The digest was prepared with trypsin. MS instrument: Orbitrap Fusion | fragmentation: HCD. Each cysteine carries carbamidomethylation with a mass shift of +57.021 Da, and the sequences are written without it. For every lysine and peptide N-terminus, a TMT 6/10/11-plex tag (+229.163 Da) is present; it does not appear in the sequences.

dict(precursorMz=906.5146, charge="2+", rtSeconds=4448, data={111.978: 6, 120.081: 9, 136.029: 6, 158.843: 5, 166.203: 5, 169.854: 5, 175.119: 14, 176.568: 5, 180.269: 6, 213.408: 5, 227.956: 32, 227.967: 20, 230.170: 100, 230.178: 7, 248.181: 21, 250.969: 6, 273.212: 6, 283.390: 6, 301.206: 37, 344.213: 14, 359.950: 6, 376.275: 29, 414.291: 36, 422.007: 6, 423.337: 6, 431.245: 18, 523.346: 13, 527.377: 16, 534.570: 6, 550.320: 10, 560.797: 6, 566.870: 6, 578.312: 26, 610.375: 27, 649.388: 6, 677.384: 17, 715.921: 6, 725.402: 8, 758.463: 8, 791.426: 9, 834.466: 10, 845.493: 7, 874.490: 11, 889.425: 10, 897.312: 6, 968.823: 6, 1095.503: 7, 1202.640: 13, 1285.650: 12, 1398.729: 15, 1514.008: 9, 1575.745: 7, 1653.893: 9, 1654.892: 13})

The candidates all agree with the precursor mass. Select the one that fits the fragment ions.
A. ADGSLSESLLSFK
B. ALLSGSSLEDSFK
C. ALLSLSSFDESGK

Candidate B. b and y ions matched: 5 for A, 12 for B and 6 for C.

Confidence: 99%
Ions assigned: 376.275 = y1+ | 523.346 = y2+ | 610.375 = y3+ | 725.402 = y4+ | 1285.650 = y10+ | 1398.729 = y11+ | 301.206 = b1+ | 414.291 = b2+ | 527.377 = b3+ | 758.463 = b6+ | 845.493 = b7+ | 1202.640 = b10+ | 273.212 = a1+ | 120.081 = F immonium | 230.170 = whole tag